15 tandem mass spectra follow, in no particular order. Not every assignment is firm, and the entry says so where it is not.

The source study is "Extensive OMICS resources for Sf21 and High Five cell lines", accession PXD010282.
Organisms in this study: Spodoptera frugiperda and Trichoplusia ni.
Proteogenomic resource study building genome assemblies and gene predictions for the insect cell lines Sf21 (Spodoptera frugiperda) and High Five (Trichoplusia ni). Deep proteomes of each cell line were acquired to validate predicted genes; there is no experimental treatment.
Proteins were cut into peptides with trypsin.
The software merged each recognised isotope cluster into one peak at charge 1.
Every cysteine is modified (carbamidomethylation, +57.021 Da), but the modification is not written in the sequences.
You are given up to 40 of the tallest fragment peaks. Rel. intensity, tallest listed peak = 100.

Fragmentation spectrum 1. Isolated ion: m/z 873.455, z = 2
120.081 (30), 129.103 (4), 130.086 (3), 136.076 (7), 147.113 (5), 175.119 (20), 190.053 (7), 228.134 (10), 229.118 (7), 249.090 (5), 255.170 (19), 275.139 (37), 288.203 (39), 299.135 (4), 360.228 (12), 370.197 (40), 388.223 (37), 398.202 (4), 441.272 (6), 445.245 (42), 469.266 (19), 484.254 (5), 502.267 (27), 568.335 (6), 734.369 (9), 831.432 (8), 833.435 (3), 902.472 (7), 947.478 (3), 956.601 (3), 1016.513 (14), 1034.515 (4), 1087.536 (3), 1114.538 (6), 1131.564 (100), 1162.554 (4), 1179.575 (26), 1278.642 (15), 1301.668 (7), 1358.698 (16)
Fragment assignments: 1131.56 is y10, 445.25 is b4, 288.20 is y2, 275.14 is b2, 388.22 is b3, 120.08 is immonium F, 502.27 is b5, 175.12 is y1, 1358.70 is y13, 360.23 is a3, 228.13 is int(LGG), 734.37 is y6, 229.12 is int(DL), 1301.67 is y12, 1114.54 is y10-NH3, 484.25 is b5-H2O, 1034.52 is y9, 299.14 is int(PSN), 398.20 is int(PSNV), 833.44 is y7, 947.48 is y8
Likeliest peptide: (+27.99)-VFLGGLPSNVTETDLR
ID confidence: probable, 90%
Molecular formula: C77H124N20O26
Calculated monoisotopic mass: 1744.8996 Da
Intensity explained: 68%
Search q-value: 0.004

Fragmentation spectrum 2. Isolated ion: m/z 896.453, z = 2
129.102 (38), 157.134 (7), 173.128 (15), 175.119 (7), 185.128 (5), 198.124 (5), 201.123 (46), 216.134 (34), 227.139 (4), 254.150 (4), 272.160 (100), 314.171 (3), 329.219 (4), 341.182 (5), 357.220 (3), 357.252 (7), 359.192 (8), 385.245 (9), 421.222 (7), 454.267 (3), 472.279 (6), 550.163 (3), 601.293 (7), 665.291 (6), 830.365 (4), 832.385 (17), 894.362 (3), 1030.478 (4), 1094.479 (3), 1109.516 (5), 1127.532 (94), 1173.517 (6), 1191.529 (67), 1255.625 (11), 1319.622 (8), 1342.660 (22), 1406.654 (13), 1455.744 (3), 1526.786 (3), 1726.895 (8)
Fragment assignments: 272.16 is b3, 1127.53 is y10-CH4SO, 1191.53 is y10, 201.12 is b2, 216.13 is int(SK), 1342.66 is y12-CH4SO, 173.13 is a2, 1406.65 is y12, 1255.63 is y11-CH4SO, 385.25 is b4, 1319.62 is y11, 421.22 is y3, 175.12 is y1, 357.25 is a4, 157.13 is int(LA-CO), 601.29 is y5-CH4SO, 665.29 is y5, 472.28 is b5, 1173.52 is y10-H2O, 198.12 is int(SK-H2O), 185.13 is int(LA), 1030.48 is y9-CH4SO, 830.37 is y7-CH4SO, 329.22 is int(ISK), 254.15 is b3-H2O, 1094.48 is y9, 894.36 is y7, 1455.74 is y13-CH4SO, 1526.79 is y14-CH4SO, 454.27 is b5-H2O
Likeliest peptide: SLAISKPTVNDEDM(+15.99)VR at M+1
ID confidence: secure, 99%
Molecular formula: C74H127N21O28S
Calculated monoisotopic mass: 1789.8880 Da
Intensity explained: 84%
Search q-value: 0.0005
Organism: Spodoptera frugiperda

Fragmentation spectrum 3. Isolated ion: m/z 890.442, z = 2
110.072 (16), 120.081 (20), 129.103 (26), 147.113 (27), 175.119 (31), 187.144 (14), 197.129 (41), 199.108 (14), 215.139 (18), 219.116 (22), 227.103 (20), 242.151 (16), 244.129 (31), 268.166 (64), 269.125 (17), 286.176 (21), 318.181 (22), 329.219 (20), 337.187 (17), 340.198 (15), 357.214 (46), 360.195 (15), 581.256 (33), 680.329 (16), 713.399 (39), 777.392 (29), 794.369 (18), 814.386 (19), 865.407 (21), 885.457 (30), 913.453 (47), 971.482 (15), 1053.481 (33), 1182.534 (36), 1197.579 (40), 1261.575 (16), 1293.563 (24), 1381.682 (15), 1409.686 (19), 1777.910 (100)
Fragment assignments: 268.17 is b3-H2O, 357.21 is b4, 197.13 is b2-H2O, 1182.53 is y10, 1053.48 is y9, 581.26 is y4, 244.13 is int(TAA), 147.11 is y1, 129.10 is y1-H2O, 1293.56 is y11-NH3, 865.41 is y7, 286.18 is b3, 329.22 is a4, 215.14 is b2, 794.37 is y6, 337.19 is y2, 680.33 is y5, 187.14 is a2
Likeliest peptide: LTAALQESTANVDEW(+3.99)K
ID confidence: probable, 90%
Molecular formula: C76H122N20O29
Calculated monoisotopic mass: 1778.8687 Da
Intensity explained: 47%
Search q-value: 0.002

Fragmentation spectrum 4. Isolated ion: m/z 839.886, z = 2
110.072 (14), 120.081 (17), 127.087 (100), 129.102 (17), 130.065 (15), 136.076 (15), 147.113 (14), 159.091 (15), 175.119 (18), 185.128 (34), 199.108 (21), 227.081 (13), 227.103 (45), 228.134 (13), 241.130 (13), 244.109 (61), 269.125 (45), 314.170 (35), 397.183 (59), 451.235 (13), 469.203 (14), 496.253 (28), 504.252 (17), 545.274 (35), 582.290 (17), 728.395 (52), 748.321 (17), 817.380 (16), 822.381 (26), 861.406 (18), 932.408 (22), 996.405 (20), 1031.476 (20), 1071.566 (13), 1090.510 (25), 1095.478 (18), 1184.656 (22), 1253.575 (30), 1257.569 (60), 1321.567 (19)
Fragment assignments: 244.11 is b2, 1257.57 is y11-CH4SO, 932.41 is y8-CH4SO, 996.41 is y8, 1031.48 is y9-CH4SO, 1321.57 is y11, 1095.48 is y9, 175.12 is y1, 817.38 is y7-CH4SO, 159.09 is immonium W
Likeliest peptide: WGLPEVDENTM(+15.99)QSR at M+1
ID confidence: favoured, 70%
Competing matches: another sequence or form, outside chance, 30%

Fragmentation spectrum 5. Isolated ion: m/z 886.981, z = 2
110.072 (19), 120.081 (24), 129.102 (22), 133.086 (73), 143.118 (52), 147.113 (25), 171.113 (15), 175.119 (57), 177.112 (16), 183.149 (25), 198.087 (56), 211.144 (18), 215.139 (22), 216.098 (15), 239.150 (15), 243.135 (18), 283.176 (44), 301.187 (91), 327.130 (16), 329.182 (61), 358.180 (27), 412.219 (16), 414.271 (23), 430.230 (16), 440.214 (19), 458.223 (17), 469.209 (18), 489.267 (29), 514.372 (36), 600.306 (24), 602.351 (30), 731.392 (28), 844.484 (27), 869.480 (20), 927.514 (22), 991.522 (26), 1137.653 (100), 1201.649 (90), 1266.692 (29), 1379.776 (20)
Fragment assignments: 1137.65 is y10-CH4SO, 301.19 is a4, 1201.65 is y10, 329.18 is b4, 198.09 is b3-H2O, 602.35 is y5, 489.27 is y4, 1266.69 is y11-CH4SO, 731.39 is y6, 844.48 is y7, 358.18 is int(PIM(+15.99)), 991.52 is y8, 147.11 is y1, 600.31 is int(PIM(+15.99)LE), 129.10 is y1-H2O, 927.51 is y8-CH4SO, 1379.78 is y12-CH4SO, 216.10 is b3
Likeliest peptide: GTGIIEPIM(+15.99)LEIDQVK at M+1
ID confidence: probable, 90%
Competing matches: GTGIEIPIM(+15.99)LEIDQVK at M+1, outside chance, 10%
The peaks leave doubt about the order of one residue pair.
Molecular formula: C78H134N18O26S
Calculated monoisotopic mass: 1770.9437 Da
Intensity explained: 56%
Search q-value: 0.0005
Organism: Spodoptera frugiperda

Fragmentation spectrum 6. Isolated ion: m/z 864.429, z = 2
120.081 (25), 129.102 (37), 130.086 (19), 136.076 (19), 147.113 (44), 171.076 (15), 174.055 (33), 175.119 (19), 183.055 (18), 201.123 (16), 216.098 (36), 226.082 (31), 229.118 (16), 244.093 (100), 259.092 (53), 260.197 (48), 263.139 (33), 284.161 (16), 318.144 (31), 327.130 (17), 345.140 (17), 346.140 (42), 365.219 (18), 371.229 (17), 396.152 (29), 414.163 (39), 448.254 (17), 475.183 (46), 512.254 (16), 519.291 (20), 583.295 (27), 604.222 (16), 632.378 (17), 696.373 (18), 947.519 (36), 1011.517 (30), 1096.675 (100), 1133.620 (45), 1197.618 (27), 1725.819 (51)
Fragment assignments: 244.09 is b2, 1133.62 is y11-CH4SO, 147.11 is y1, 414.16 is b4-H2O, 129.10 is y1-H2O, 216.10 is a2, 947.52 is y9-CH4SO, 226.08 is b2-H2O, 1011.52 is y9, 1197.62 is y11, 583.30 is y5, 120.08 is immonium F, 519.29 is y5-CH4SO, 130.09 is y1-NH3, 696.37 is y6, 365.22 is y3, 345.14 is b3, 327.13 is b3-H2O, 448.25 is y4-CH4SO, 632.38 is y6-CH4SO, 512.25 is y4, 201.12 is y2-NH3
Likeliest peptide: NETSVSVSEVLAM(+15.99)FAK
ID confidence: secure, 99%
Molecular formula: C74H122N18O27S
Calculated monoisotopic mass: 1726.8448 Da
Intensity explained: 52%
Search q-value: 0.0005
Organism: Spodoptera frugiperda

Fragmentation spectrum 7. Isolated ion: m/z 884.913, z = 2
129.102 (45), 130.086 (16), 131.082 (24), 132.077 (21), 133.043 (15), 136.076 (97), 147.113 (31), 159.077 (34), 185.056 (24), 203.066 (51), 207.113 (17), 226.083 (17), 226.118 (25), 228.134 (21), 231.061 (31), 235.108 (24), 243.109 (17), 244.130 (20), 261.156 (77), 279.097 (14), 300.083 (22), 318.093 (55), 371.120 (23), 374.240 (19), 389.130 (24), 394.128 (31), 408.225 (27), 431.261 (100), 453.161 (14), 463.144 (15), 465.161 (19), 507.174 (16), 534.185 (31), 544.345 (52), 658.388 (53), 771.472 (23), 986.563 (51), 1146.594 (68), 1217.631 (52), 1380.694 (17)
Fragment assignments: 136.08 is immonium Y, 261.16 is y2, 318.09 is b3, 203.07 is b2, 129.10 is y1-H2O, 147.11 is y1, 185.06 is b2-H2O, 300.08 is b3-H2O, 244.13 is y2-NH3, 130.09 is y1-NH3
Likeliest peptide: DSDSEYHHIPKQANK
ID confidence: outside chance, 20%
Competing matches: NQDN(+0.98)QNATVEFVNFK, outside chance, 15%; NQDNQN(+0.98)ATVEFVNFK, outside chance, 10%; another sequence or form, uncertain, 55%

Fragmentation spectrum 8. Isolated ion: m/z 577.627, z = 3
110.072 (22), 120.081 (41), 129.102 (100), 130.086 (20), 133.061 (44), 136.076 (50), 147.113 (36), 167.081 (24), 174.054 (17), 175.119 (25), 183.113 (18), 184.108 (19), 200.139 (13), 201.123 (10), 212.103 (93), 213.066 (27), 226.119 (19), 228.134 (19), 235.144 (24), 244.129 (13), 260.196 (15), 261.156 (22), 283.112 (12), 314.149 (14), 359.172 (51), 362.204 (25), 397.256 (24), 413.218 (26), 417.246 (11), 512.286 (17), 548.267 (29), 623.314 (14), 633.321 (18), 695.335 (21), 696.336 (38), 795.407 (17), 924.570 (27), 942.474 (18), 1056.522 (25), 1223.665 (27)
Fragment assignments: 136.08 is immonium Y, 548.27 is b9++, 175.12 is y1, 110.07 is immonium H, 633.32 is y5, 417.25 is y3
Likeliest peptide: THHYALQMLTDIER at M+3
ID confidence: outside chance, 25%
Competing matches: another sequence or form, favoured, 75%

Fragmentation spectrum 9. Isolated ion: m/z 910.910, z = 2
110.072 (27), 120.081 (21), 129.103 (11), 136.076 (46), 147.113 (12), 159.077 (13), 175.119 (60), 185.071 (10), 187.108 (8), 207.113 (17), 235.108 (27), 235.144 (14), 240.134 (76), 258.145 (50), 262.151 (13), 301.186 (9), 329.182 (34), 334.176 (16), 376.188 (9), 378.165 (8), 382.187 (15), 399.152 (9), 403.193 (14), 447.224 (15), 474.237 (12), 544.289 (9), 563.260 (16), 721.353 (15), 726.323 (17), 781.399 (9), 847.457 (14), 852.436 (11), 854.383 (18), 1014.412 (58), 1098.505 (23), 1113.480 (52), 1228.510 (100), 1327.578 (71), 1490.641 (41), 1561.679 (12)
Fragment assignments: 1228.51 is y9, 240.13 is b3-H2O, 1327.58 is y10, 175.12 is y1, 1014.41 is y7, 1113.48 is y8, 258.15 is b3, 136.08 is immonium Y, 1490.64 is y11, 329.18 is b4, 235.11 is int(AY), 854.38 is y6, 207.11 is int(AY-CO), 726.32 is y5, 334.18 is int(VAY), 563.26 is y4, 159.08 is b2, 1561.68 is y12, 474.24 is b5-H2O, 301.19 is a4, 187.11 is int(SV), 378.17 is int(YVD)
Likeliest peptide: ASVAYVDVCQYCLDR at M+2
ID confidence: secure, 99%
Molecular formula: C77H119N21O26S2
Calculated monoisotopic mass: 1817.8077 Da
Intensity explained: 75%
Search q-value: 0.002

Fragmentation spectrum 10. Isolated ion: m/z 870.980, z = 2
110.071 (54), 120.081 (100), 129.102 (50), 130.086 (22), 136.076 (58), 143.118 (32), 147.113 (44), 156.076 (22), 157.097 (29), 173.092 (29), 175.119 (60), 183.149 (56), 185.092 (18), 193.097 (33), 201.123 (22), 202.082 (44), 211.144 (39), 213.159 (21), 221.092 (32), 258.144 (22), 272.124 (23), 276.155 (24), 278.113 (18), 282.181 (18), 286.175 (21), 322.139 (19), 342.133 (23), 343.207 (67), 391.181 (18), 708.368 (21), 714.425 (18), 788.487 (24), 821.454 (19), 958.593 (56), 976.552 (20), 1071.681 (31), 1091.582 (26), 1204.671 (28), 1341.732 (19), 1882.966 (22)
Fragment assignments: 120.08 is immonium F, 136.08 is immonium Y, 129.10 is y1-H2O, 147.11 is y1, 173.09 is b2, 1204.67 is b10, 1091.58 is b9, 130.09 is y1-NH3, 258.14 is y2-NH3, 976.55 is b8
Likeliest peptide: TAKQLRFMDLVYQK
ID confidence: outside chance, 25%
Competing matches: another sequence or form, favoured, 75%

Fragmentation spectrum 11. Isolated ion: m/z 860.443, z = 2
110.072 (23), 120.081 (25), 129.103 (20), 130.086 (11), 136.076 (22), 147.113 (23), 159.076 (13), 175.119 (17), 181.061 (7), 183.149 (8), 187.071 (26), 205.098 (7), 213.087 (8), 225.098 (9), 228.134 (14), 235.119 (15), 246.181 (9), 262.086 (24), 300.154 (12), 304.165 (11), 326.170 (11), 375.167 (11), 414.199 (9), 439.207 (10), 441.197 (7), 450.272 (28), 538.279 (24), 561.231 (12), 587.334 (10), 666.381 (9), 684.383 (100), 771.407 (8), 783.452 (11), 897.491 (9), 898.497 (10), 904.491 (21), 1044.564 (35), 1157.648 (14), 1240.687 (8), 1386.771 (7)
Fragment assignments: 684.38 is y6, 1044.56 is y9, 450.27 is y4, 187.07 is b2, 120.08 is immonium F, 262.09 is int(NM(+15.99)), 538.28 is int(PHGFV), 110.07 is immonium H, 147.11 is y1, 129.10 is y1-H2O, 235.12 is int(PH), 1157.65 is y10, 228.13 is int(LN), 159.08 is a2, 300.15 is b3, 561.23 is b5, 130.09 is y1-NH3, 783.45 is y7, 304.17 is int(GFV), 439.21 is int(PHGF), 898.50 is y8 M+1, 587.33 is y5, 246.18 is y2, 897.49 is y8, 414.20 is b4, 1240.69 is y11-CH4SO, 205.10 is int(GF)
Likeliest peptide: DALNM(+15.99)LFNVPHGFVK at M+2
ID confidence: secure, 99%
Molecular formula: C79H120N20O21S
Calculated monoisotopic mass: 1716.8658 Da
Intensity explained: 78%
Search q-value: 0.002

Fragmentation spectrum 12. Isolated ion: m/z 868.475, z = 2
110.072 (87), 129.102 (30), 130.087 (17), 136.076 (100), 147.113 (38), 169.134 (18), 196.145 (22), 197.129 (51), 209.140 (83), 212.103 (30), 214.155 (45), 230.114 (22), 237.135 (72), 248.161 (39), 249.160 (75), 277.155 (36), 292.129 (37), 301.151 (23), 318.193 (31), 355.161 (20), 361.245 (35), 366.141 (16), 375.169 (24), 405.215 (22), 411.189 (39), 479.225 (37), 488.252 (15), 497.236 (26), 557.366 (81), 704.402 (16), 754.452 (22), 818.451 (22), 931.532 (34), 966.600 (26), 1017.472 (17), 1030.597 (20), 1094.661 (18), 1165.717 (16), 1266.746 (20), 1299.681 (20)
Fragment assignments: 136.08 is immonium Y, 557.37 is y5, 249.16 is a2, 248.16 is y2, 147.11 is y1, 277.16 is b2, 361.25 is y3, 931.53 is y8, 129.10 is y1-H2O, 966.60 is y9-CH4SO, 375.17 is int(LNM(+15.99)), 301.15 is int(QTA), 818.45 is y7, 405.22 is b3, 1266.75 is y12-CH4SO, 1030.60 is y9, 1094.66 is y10-CH4SO, 130.09 is y1-NH3, 704.40 is y6, 488.25 is b4-H2O
Likeliest peptide: LYQTAQVLNM(+15.99)PVLTK at M+1
ID confidence: probable, 95%
Molecular formula: C78H131N19O23S
Calculated monoisotopic mass: 1733.9386 Da
Intensity explained: 49%
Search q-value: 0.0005

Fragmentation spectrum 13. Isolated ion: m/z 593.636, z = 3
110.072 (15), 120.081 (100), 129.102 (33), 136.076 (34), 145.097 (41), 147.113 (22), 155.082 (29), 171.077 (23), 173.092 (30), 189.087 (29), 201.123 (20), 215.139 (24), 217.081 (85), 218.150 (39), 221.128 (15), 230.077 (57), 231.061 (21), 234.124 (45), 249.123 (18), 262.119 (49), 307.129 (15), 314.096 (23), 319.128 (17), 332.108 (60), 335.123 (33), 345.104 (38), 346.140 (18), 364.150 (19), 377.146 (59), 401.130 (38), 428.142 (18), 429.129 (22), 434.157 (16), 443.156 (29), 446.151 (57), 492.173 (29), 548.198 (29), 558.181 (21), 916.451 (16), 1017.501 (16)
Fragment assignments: 120.08 is immonium F, 145.10 is a2, 218.15 is y2, 136.08 is immonium Y, 129.10 is y1-H2O, 173.09 is b2, 155.08 is b2-H2O, 147.11 is y1, 201.12 is y2-NH3, 364.15 is int(AEY), 346.14 is int(AEY-H2O), 916.45 is y8, 1017.50 is y9, 110.07 is immonium H
Likeliest peptide: ATAEYLLTHEFIGN(+0.98)AK
ID confidence: favoured, 75%
Competing matches: another sequence or form, outside chance, 25%

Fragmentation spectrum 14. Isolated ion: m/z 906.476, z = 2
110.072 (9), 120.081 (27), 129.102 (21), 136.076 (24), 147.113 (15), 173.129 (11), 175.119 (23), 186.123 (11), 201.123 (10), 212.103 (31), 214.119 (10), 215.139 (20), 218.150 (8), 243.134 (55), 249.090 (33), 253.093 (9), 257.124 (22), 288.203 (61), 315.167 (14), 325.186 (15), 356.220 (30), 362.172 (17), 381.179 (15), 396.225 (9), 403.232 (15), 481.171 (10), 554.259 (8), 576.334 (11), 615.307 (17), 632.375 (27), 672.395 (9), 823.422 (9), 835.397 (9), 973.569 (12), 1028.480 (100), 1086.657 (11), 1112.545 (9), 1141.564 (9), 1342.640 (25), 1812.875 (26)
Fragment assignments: 1028.48 is y9, 288.20 is y2, 243.13 is b2, 356.22 is b3, 1342.64 is y12, 175.12 is y1, 215.14 is a2, 615.31 is y5, 325.19 is int(NLP), 403.23 is y3, 315.17 is int(LSN), 173.13 is int(LS-CO), 201.12 is int(LS), 396.23 is int(NLPA), 1141.56 is y10
Likeliest peptide: IELLSNLPANMPDDLR at M+1
ID confidence: secure, 99%
Molecular formula: C78H131N21O26S
Calculated monoisotopic mass: 1809.9295 Da
Intensity explained: 51%
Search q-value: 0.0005
Organism: Spodoptera frugiperda

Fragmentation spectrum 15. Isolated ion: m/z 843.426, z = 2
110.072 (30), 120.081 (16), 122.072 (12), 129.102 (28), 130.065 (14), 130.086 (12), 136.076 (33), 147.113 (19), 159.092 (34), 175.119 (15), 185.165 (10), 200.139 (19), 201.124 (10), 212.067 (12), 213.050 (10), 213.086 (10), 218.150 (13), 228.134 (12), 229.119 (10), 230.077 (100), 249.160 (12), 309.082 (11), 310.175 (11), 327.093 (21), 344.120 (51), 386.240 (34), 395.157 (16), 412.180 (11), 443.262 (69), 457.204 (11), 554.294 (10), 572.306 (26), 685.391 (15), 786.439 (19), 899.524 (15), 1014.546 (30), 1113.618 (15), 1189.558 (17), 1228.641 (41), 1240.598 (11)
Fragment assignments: 230.08 is b2, 443.26 is y5, 344.12 is b3, 1228.64 is y12, 386.24 is y4, 1014.55 is y10, 129.10 is y1-H2O, 572.31 is y6, 327.09 is b3-NH3, 786.44 is y8, 200.14 is y2-H2O, 147.11 is y1, 685.39 is y7, 1113.62 is y11, 899.52 is y9, 218.15 is y2, 212.07 is b2-H2O, 228.13 is int(NI), 130.09 is y1-NH3, 457.20 is b4, 213.05 is b2-NH3, 554.29 is y6-H2O, 229.12 is int(ID), 201.12 is y2-NH3
Likeliest peptide: DNNIDVDLTLEGPAAK at M+1
ID confidence: secure, 99%
Molecular formula: C71H117N19O28
Calculated monoisotopic mass: 1683.8315 Da
Intensity explained: 70%
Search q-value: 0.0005